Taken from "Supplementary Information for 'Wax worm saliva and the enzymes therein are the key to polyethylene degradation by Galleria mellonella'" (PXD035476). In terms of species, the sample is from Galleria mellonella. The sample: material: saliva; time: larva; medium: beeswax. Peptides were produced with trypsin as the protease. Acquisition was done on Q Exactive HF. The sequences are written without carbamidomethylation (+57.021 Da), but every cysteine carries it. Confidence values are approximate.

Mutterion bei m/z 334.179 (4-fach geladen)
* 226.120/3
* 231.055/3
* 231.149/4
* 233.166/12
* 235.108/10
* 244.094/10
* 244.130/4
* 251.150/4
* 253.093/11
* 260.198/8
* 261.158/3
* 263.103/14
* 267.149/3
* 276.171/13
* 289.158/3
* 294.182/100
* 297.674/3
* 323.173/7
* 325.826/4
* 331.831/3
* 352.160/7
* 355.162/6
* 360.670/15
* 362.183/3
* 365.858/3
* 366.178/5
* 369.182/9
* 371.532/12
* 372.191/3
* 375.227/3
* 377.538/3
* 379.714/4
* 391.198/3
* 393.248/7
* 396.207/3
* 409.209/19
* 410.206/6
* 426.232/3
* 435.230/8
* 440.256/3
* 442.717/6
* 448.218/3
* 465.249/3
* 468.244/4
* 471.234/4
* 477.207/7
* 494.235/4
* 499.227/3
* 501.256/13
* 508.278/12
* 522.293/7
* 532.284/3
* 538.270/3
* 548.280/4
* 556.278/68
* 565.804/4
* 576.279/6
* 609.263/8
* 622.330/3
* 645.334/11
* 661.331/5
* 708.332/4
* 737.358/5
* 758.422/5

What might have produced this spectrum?
GFKDQIHDVFK
Assignment confidence: 0.99

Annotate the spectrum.
294.182: y2+ | 276.171: y2-H2O+ | 501.256: y8++ | 508.278: y4+ | 645.334: y5+ | 435.230: y7-NH3++ | 393.248: y3+ | 352.160: internal-HDV | 323.173: y5++ | 576.279: b5+ | 758.422: y6+ | 366.178: internal-IHD | 471.234: b8++ | 494.235: internal-DQIH | 379.714: y6++ | 548.280: a5+ | 465.249: internal-IHDV | 391.198: internal-FKD | 448.218: b4+ | 426.232: y10+++ | 372.191: internal-KDQ